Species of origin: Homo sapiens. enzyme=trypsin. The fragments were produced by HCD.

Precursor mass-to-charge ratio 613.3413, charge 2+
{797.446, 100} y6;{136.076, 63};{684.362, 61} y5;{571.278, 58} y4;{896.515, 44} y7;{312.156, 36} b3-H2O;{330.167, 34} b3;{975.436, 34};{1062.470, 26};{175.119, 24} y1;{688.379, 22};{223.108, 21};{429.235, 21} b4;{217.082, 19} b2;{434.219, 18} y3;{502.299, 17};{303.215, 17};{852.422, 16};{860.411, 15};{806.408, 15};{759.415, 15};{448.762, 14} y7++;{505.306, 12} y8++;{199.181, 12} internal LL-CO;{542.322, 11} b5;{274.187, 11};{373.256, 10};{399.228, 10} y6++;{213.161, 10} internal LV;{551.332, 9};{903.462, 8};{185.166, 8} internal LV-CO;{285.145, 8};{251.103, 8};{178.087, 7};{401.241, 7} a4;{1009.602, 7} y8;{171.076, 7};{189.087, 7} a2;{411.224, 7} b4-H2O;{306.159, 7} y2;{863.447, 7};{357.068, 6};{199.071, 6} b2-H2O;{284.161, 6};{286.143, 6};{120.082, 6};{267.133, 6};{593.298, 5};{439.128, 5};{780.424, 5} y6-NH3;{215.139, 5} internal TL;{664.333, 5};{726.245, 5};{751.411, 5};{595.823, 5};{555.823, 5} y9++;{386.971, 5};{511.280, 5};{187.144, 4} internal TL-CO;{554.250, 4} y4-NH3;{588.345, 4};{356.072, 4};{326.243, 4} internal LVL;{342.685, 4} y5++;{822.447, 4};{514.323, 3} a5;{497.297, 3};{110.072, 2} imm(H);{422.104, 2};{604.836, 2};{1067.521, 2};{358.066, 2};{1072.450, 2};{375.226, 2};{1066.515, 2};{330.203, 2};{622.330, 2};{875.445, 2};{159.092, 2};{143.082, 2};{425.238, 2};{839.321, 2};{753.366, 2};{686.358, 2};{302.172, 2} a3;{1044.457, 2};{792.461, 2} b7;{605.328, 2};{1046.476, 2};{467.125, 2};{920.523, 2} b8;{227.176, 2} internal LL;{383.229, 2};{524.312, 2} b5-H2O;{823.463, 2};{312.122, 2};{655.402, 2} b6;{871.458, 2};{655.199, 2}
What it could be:
  N(deam)TLVLLHQMR, probability 0.99
Modifications: deamidation on N1; Chemical formula: C53H92N16O15S; Calculated mass: 1224.6649 Da; Intensity explained: 55%; Bond coverage: 9 of 9; From protein: Interferon omega-1 (IFNW1, P05000); Organism: Homo sapiens; Precursor neutral mass: 1224.668 Da; Residues the ladder does not order: none